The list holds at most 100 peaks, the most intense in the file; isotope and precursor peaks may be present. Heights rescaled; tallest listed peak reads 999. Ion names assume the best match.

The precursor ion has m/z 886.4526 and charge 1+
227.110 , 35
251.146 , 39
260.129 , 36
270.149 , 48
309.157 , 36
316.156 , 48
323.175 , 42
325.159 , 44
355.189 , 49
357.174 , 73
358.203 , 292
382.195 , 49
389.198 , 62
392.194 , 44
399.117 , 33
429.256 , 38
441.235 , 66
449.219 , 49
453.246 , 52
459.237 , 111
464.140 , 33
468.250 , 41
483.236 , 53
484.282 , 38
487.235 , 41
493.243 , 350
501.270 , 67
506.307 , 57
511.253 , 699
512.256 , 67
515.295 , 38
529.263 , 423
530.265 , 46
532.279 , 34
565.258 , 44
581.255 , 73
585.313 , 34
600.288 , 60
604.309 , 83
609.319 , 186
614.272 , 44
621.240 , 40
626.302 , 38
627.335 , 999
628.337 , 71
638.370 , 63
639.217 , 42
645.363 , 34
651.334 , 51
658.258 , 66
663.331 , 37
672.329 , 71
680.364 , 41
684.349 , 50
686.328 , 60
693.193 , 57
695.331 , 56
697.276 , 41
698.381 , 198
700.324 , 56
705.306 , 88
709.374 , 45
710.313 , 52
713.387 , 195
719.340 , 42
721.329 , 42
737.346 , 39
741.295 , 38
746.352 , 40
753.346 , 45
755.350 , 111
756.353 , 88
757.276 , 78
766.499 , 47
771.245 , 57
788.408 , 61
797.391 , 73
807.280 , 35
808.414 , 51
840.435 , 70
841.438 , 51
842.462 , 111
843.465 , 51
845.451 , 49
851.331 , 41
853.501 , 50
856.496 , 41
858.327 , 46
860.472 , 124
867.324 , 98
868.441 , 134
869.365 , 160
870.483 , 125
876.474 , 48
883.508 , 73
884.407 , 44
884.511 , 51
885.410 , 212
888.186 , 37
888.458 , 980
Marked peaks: 260.13 is b3+, 270.15 is int. PAT, 357.17 is b4+, 358.20 is y3+, 441.24 is y4-H2O+, 459.24 is y4+, 501.27 is a6+, 511.25 is b6-H2O+, 512.26 is b6-H2O+ M+1, 529.26 is b6+, 530.27 is b6+ M+1, 609.32 is y6-H2O+, 626.30 is b7+, 627.34 is y6+, 628.34 is y6+ M+1, 680.36 is y7-H2O+, 698.38 is y7+, 737.35 is b8-H2O+, 755.35 is b8+, 756.35 is b8+ M+1, 868.44 is parent-H2O+
Putative peptide: TSAPATPEI, secure
Chemical formula: C38H63N9O15 | Monoisotopic mass: 885.4444 Da | Backbone bonds with an ion: 7 of 8 | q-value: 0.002 | Organism: Homo sapiens | Residues whose order the peaks leave open: T1-S2

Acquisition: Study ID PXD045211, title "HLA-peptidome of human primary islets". The biological material was derived from Homo sapiens. Conditions of this sample: material: pancreatic islets; clinical group: non-diabetic donor; treatment: none (untreated); extract: HLA class I-bound peptides (W6/32 immunoprecipitation). No protease digestion was performed before the peptides were measured. The instrument used was timsTOF SCP.